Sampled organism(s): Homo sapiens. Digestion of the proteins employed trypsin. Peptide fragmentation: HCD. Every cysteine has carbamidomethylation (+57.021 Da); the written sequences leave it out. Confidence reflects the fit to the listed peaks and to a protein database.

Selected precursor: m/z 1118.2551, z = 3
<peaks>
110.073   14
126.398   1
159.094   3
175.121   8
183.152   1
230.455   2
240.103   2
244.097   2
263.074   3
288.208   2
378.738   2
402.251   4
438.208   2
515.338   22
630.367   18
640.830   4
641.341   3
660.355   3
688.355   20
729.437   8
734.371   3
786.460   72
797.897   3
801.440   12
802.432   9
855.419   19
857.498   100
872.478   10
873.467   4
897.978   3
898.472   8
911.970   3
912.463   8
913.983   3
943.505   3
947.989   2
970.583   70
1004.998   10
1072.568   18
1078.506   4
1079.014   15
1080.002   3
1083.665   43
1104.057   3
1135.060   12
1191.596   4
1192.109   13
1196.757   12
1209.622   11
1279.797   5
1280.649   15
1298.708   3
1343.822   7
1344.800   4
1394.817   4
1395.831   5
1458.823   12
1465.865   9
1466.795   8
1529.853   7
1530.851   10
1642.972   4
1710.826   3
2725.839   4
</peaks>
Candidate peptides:
- QQTPLHLAAEHAWQDIADMLLIAGVDLNLR - 0.90
Modifications: none
Theoretical neutral mass: 3351.7398 Da
Backbone bonds with an ion: 11 of 29
Neutral mass: 3351.743 Da
Order not fixed by the main ion series: Q1-M19
Annotated peaks: 110.07 = immonium H, 159.09 = immonium W, 175.12 = y(1), 240.10 = b(2)-NH3, 244.10 = internal QD, 288.21 = y(2), 402.25 = y(3), 438.21 = b(4)-NH3, 515.34 = y(4), 630.37 = y(5), 640.83 = b(12)-NH3(2+), 688.36 = b(6)-NH3, 729.44 = y(6), 786.46 = y(7), 797.90 = b(14)-NH3(2+), 801.44 = b(7)-NH3, 855.42 = b(15)-NH3(2+), 857.50 = y(8), 872.48 = b(8)-NH3, 911.97 = b(16)-NH3(2+), 943.51 = b(9)-NH3, 970.58 = y(9), 1005.00 = b(18)-NH3(2+), 1072.57 = b(10)-NH3, 1079.01 = b(19)(2+), 1083.67 = y(10), 1192.11 = b(21)(2+), 1196.76 = y(11), 1209.62 = b(11)-NH3, 1280.65 = b(12)-NH3